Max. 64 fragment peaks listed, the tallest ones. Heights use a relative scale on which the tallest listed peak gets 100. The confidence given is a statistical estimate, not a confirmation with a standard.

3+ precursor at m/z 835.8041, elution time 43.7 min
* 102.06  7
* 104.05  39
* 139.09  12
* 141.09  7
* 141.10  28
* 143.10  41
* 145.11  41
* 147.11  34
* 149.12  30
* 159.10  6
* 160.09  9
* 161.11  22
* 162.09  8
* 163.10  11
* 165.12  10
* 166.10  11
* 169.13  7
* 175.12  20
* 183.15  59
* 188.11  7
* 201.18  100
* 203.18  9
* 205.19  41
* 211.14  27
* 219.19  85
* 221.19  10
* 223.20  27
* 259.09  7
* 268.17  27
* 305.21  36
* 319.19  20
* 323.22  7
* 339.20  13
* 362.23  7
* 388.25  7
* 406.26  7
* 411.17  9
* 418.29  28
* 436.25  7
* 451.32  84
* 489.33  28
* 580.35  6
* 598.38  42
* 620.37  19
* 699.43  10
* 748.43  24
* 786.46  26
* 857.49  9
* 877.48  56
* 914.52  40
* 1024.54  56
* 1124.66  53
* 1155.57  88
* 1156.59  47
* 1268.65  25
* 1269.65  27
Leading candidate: (+304.21)-LAMQEFMILPIGASTFK(+304.21), secure, 99%
Modified residues: an iTRAQ 8-plex tag on the N-terminus and an iTRAQ 8-plex tag on K17; Chemical formula: C102[13C]14H189N25[15N]2O29S2; Precursor error: -3.7 ppm; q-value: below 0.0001; Measured neutral mass: 2504.390 Da; Residues whose order the peaks leave open: P10-I11
Peak labels:
* 102.06  7 <immonium E>
* 104.05  39 <immonium M>
* 139.09  12 <unknown>
* 141.09  7 <unknown>
* 141.10  28 <unknown>
* 143.10  41 <unknown>
* 145.11  41 <unknown>
* 147.11  34 <unknown>
* 149.12  30 <unknown>
* 159.10  6 <unknown>
* 160.09  9 <unknown>
* 161.11  22 <unknown>
* 162.09  8 <unknown>
* 163.10  11 <unknown>
* 165.12  10 <unknown>
* 166.10  11 <unknown>
* 169.13  7 <unknown>
* 175.12  20 <unknown>
* 183.15  59 <internal LP-CO>
* 188.11  7 <unknown>
* 201.18  100 <unknown>
* 203.18  9 <unknown>
* 205.19  41 <unknown>
* 211.14  27 <internal LP>
* 219.19  85 <unknown>
* 221.19  10 <unknown>
* 223.20  27 <unknown>
* 259.09  7 <unknown>
* 268.17  27 <internal PIG>
* 305.21  36 <cleaved tag>
* 319.19  20 <unknown>
* 323.22  7 <unknown>
* 339.20  13 <internal PIGA>
* 362.23  7 <unknown>
* 388.25  7 <unknown>
* 406.26  7 <unknown>
* 411.17  9 <unknown>
* 418.29  28 <b1>
* 436.25  7 <unknown>
* 451.32  84 <y1>
* 489.33  28 <b2>
* 580.35  6 <unknown>
* 598.38  42 <y2>
* 620.37  19 <b3>
* 699.43  10 <y3>
* 748.43  24 <b4>
* 786.46  26 <y4>
* 857.49  9 <y5>
* 877.48  56 <b5>
* 914.52  40 <y6>
* 1024.54  56 <b6>
* 1124.66  53 <y8>
* 1155.57  88 <b7>
* 1156.59  47 <unknown>
* 1268.65  25 <b8>
* 1269.65  27 <b8 M+1>

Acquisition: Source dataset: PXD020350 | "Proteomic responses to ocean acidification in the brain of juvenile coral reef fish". Sample organism: Acanthochromis polyacanthus. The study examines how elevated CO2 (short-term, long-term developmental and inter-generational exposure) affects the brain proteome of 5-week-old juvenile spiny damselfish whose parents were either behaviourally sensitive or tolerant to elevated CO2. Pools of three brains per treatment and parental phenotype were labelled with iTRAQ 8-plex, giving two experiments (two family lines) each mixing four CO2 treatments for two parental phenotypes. Sample conditions: material: whole brain; time: juvenile, 5 weeks old; extract: protein, tryptic peptides, SCX fractionated; mixed channels: control and elevated CO2 (short-term, long-term, inter-generational) for sensitive and tolerant parental phenotypes. enzyme=trypsin. MS instrument: Q Exactive HF.